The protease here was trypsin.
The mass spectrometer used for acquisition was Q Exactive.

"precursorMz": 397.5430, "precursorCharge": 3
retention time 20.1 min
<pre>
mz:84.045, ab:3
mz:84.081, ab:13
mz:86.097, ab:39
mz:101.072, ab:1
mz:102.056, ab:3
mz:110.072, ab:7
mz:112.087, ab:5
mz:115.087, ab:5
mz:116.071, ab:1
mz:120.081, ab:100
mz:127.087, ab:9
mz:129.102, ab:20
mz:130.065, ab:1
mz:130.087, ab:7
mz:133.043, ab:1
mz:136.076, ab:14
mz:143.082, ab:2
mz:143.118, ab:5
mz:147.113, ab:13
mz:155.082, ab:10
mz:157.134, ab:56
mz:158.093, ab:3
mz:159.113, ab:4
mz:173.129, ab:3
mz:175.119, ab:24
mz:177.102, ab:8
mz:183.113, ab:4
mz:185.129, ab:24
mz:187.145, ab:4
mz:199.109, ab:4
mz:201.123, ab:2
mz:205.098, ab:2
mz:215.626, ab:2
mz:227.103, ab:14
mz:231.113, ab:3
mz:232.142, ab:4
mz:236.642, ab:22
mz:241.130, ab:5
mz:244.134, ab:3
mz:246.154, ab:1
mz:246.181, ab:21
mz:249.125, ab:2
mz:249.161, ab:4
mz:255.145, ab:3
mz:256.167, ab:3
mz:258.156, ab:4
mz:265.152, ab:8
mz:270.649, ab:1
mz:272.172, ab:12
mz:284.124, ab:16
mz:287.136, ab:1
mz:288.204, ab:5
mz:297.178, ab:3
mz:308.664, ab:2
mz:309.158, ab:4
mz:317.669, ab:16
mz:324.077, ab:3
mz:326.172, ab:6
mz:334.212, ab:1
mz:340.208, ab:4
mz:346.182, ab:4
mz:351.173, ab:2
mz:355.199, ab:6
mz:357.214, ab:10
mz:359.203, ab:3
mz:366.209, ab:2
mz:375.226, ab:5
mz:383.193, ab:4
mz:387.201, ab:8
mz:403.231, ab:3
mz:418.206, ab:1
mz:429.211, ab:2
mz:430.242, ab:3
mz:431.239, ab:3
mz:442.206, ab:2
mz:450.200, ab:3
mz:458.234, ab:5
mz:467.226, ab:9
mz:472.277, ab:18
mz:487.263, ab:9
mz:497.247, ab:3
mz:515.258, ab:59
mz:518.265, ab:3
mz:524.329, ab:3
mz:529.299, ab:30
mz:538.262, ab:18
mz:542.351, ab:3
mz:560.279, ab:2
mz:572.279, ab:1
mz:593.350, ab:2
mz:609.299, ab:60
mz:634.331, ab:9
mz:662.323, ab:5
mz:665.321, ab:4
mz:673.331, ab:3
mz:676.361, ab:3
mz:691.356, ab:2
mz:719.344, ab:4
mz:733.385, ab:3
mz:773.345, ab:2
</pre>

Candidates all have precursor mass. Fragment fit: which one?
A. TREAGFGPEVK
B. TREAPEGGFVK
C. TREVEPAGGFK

Final answer: A, TREAGFGPEVK.

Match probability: 99%
Fragment ions: [(84.05, "immonium E-H2O"), (84.08, "immonium K-NH3"), (102.06, "immonium E"), (112.09, "immonium R-NH3"), (120.08, "immonium F"), (129.10, "y1-H2O"), (130.09, "y1-NH3"), (147.11, "y1"), (236.64, "y4^2"), (241.13, "b2-NH3"), (246.18, "y2"), (249.13, "b5-H2O^2"), (258.16, "b2"), (265.15, "y5^2"), (284.12, "int GPE"), (326.17, "int PEV"), (351.17, "b7-H2O^2"), (357.21, "y3-H2O"), (359.20, "a3"), (375.23, "y3"), (383.19, "int GPEV"), (387.20, "b3"), (430.24, "a4"), (458.23, "b4"), (472.28, "y4"), (487.26, "a5"), (497.25, "b5-H2O"), (515.26, "b5"), (529.30, "y5"), (634.33, "a6"), (662.32, "b6"), (676.36, "y6"), (691.36, "a7"), (719.34, "b7"), (733.39, "y7")]